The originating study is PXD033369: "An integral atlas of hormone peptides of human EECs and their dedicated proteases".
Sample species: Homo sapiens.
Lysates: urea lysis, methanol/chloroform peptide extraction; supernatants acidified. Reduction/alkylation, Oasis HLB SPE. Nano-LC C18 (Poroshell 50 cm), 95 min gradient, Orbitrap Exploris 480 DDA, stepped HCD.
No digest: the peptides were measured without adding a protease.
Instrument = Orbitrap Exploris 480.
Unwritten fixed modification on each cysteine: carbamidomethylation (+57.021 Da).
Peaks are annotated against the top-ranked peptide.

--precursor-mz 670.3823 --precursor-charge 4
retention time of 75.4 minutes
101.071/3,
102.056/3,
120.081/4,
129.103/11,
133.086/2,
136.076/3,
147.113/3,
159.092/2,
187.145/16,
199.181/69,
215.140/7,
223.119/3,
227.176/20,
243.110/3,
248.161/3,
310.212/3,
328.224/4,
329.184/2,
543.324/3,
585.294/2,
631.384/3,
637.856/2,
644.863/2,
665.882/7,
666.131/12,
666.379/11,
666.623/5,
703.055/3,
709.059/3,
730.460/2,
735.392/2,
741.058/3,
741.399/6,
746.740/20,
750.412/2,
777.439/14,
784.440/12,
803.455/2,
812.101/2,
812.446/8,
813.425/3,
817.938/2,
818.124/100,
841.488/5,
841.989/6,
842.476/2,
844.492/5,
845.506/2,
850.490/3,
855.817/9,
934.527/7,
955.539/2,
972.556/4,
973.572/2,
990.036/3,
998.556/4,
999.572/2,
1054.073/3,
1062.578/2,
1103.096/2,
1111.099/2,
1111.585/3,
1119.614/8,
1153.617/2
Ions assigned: 818.124 is y20³⁺, 199.181 is a2, 227.176 is b2, 746.740 is y18³⁺, 187.145 is int. IT-CO, 777.439 is y13²⁺, 666.131 is precursor-NH3⁴⁺, 784.440 is y19³⁺, 666.379 is b6-NH3, 129.103 is y1-H2O, 855.817 is y21³⁺, 1119.614 is y18²⁺, 934.527 is y15²⁺, 215.140 is int. IT, 665.882 is precursor-H2O⁴⁺, 841.989 is y14²⁺ 13C, 844.492 is y7, 841.488 is y14²⁺, 998.556 is y16²⁺, 328.224 is b3, 972.556 is y8, 1054.073 is y17-NH3²⁺, 243.110 is int. NQ, 631.384 is y5, 101.071 is immonium Q, 147.113 is y1, 543.324 is y9²⁺, 310.212 is b3-H2O, 248.161 is y2, 102.056 is immonium E, 990.036 is y16-NH3²⁺, 1062.578 is y17²⁺, 1111.099 is y18-NH3²⁺, 730.460 is y6, 329.184 is int. TIN, 159.092 is immonium W, 955.539 is y8-NH3
Match: LITINQQWKPIEELQNVQRVTK
Match confidence: almost certain, 99%
Modified residues: none
Chemical formula: C120H200N34O35
Monoisotopic mass: 2677.4915 Da
Backbone bonds with an ion: 16 of 21
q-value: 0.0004
Protein: Normal mucosa of esophagus-specific gene 1 protein (NMES1, Q9C002)
Protein positions: 62-83
Taxon: Homo sapiens
Observed mass: 2677.500 Da